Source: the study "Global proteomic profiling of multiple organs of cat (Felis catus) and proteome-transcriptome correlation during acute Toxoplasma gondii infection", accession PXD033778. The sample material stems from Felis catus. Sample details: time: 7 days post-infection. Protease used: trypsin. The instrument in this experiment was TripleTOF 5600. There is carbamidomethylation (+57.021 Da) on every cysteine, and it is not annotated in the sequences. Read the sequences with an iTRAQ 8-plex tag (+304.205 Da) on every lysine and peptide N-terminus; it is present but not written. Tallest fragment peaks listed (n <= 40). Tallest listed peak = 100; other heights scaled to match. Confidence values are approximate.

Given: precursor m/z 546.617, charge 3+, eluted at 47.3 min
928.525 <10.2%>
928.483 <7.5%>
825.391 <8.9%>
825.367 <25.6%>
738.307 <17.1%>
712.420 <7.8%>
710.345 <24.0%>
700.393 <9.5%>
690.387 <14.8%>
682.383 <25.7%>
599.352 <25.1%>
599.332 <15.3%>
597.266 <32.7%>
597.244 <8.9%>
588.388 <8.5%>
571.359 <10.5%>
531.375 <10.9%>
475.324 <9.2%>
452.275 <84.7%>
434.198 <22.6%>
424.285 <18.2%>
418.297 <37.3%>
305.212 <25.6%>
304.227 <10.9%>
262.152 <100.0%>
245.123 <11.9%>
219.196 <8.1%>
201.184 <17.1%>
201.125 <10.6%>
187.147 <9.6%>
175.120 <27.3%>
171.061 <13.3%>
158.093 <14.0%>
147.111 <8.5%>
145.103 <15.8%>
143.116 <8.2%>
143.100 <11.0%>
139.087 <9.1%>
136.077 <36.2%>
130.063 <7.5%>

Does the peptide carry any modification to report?
No modification to report.

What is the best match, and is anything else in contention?
FFTIDLYGDSR
Assignment confidence: 99%

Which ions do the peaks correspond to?
y2	262.152
b1	452.275
imm(Y)	136.077
y5	597.266
y1	175.120
b3-H2O	682.383
whole tag	305.212
y7	825.367
b2	599.352
y6	710.345
y4	434.198
a1	424.285
y1-NH3	158.093
y2-NH3	245.123
a2	571.359
b5	928.525
b3	700.393